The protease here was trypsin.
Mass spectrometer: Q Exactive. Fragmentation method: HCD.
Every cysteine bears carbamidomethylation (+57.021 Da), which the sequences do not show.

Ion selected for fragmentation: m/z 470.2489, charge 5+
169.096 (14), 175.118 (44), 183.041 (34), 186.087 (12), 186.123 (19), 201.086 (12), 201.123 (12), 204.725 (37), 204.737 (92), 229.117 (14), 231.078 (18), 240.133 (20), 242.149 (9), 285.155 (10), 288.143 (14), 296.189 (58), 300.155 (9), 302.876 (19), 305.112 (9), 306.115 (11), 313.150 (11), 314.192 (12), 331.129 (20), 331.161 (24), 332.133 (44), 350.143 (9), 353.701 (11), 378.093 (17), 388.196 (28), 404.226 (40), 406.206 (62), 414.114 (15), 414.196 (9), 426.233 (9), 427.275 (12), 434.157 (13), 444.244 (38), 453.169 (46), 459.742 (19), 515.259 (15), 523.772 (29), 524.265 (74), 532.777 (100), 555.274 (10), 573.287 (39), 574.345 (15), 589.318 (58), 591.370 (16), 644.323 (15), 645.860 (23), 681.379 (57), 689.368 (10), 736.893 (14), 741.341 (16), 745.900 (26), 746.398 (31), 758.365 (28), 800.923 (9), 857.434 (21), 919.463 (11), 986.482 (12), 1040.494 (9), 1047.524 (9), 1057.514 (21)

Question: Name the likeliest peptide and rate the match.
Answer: KSDLEANVEALIQETDFLRR
ID confidence: 99%

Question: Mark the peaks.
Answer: y1 = 175.118, y4 = 591.370, y4++ = 296.189, y5++ = 353.701, y6++ = 404.226, y8++ = 532.777, y9++ = 589.318, y10++ = 645.860, y11++ = 681.379, y12++ = 745.900, b3 = 331.161, b4 = 444.244, b5 = 573.287, b6 = 644.323, b7 = 758.365, b8 = 857.434, b9 = 986.482, b10 = 1057.514, y2-NH3 = 314.192, y3-NH3 = 427.275, y4-NH3 = 574.345, y5-NH3 = 689.368, y7-NH3 = 919.463, y7-H2O++ = 459.742, y8-NH3 = 1047.524, y8-H2O++ = 523.772, y8-NH3++ = 524.265, y12-H2O++ = 736.893, b3-H2O = 313.150, b4-H2O = 426.233, b5-H2O = 555.274, b7-NH3 = 741.341, b10-NH3 = 1040.494, AN internal = 186.087, EA internal = 201.086, DL-CO internal = 201.123, DL internal = 229.117, IQ internal = 242.149, ANV internal = 285.155, VEA internal = 300.155, EANV internal = 414.196, y12++ M+1 = 746.398

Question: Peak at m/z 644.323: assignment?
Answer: m/z 644.323, ion b6, the first 6 residues (KSDLEA), charge 1+.